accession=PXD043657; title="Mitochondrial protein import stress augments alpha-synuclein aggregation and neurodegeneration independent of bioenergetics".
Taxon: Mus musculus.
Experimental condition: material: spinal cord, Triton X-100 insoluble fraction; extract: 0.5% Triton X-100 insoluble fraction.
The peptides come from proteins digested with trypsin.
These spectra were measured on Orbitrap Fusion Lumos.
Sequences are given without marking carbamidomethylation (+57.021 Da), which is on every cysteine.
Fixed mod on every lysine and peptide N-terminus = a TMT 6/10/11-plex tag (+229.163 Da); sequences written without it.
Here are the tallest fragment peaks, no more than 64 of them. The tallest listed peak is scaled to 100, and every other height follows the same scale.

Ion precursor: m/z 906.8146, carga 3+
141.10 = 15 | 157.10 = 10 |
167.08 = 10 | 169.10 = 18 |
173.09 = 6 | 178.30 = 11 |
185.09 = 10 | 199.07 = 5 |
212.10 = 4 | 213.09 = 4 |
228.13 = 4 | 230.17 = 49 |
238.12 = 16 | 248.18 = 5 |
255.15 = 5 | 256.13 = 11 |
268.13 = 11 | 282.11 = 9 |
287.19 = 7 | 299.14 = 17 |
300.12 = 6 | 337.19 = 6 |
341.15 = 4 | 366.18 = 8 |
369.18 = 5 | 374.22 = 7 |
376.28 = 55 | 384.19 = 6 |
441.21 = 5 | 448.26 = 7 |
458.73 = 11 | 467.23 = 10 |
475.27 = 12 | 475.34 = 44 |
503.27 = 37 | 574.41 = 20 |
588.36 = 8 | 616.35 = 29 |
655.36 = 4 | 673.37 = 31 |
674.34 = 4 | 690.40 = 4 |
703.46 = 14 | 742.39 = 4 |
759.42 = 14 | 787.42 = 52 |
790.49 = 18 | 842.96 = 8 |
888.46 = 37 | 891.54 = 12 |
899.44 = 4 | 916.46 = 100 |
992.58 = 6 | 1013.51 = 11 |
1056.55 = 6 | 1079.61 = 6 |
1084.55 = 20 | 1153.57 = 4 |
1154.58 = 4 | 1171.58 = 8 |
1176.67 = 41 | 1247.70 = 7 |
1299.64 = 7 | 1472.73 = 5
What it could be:
#1 GSELGNEPASQTAAPSTTSEVVK 99%
Mods: only the fixed ones
Chemical formula: C109[13C]8H194N28[15N]2O43
Theoretical neutral mass: 2717.4125 Da
Precursor mass error: +3.5 ppm
Cleavages seen: 21 of 22
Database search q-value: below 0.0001
Source protein: Membrane-associated phosphatidylinositol transfer protein 1 (Pitpnm1, O35954)
Position in protein: 804-826
Residues the ladder does not order: T12-A13
Fragment matches: int(PA-CO) at 141.10 | int(PS-CO) at 157.10 | int(PS-H2O) at 167.08 | int(PA) at 169.10 | int(TA) at 173.09 | int(PS) at 185.09 | tag ion at 230.17 | int(PAS-H2O) at 238.12 | int(PAS) at 256.13 | b1 at 287.19 | int(NEP) at 341.15 | b2 at 374.22 | y1 at 376.28 | int(PASQ) at 384.19 | a3 at 475.27 | y2 at 475.34 | b3 at 503.27 | y3 at 574.41 | a4 at 588.36 | b4 at 616.35 | b5-H2O at 655.36 | b5 at 673.37 | y4 at 703.46 | a6 at 759.42 | b6 at 787.42 | y5 at 790.49 | a7 at 888.46 | y6 at 891.54 | b7-NH3 at 899.44 | b7 at 916.46 | y7 at 992.58 | b8 at 1013.51 | a9 at 1056.55 | y8 at 1079.61 | b9 at 1084.55 | b10-H2O at 1153.57 | b10-H2O isotope at 1154.58 | b10 at 1171.58 | y9 at 1176.67 | y10 at 1247.70 | b11 at 1299.64